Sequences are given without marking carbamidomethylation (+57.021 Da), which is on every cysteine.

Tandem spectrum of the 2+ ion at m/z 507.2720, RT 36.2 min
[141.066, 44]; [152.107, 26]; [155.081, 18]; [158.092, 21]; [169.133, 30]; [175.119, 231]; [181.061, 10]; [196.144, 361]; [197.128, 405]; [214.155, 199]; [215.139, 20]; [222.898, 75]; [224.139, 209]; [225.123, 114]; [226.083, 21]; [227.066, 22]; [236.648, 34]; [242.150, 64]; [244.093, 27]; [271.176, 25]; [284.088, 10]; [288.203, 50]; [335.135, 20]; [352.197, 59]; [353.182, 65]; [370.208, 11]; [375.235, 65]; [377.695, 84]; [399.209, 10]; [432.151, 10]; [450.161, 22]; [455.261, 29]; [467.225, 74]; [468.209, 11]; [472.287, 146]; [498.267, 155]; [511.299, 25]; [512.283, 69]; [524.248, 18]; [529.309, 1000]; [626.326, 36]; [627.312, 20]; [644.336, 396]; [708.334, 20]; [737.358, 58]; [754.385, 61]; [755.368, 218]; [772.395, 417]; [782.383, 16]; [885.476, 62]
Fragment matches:
- int. GP, 155.08
- y1-NH3, 158.09
- y1, 175.12
- a2, 214.16
- b2-H2O, 224.14
- b2-NH3, 225.12
- y4^2, 236.65
- b2, 242.15
- int. QD, 244.09
- y2-NH3, 271.18
- y2, 288.20
- b3-H2O, 352.20
- b3-NH3, 353.18
- b3, 370.21
- y3, 375.24
- y7-H2O^2, 377.70
- y4-NH3, 455.26
- b4-H2O, 467.23
- b4-NH3, 468.21
- y4, 472.29
- precursor-H2O^2, 498.27
- y5-H2O, 511.30
- y5-NH3, 512.28
- b5-H2O, 524.25
- y5, 529.31
- y6-H2O, 626.33
- y6-NH3, 627.31
- y6, 644.34
- b7-H2O, 708.33
- y7-H2O, 754.39
- y7-NH3, 755.37
- y7, 772.40
- y8, 885.48
Candidates, best first:
1) QLQDGPSIR (confidence 99%)
Calculated mass: 1012.5302 Da
Precursor mass error: -0.7 ppm
Matched intensity: 78%
Backbone bonds with an ion: 8 of 8
Measured neutral mass: 1012.529 Da
Order not shown by the fragments: none

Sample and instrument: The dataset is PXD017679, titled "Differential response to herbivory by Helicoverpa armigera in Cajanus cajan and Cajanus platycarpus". The sample under study is from Cajanus cajan. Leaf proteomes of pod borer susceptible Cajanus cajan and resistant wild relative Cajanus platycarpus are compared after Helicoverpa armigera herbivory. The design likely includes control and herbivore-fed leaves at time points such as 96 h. Conditions of this sample: material: leaf. Peptides were produced with trypsin as the protease. The instrument was Q Exactive HF.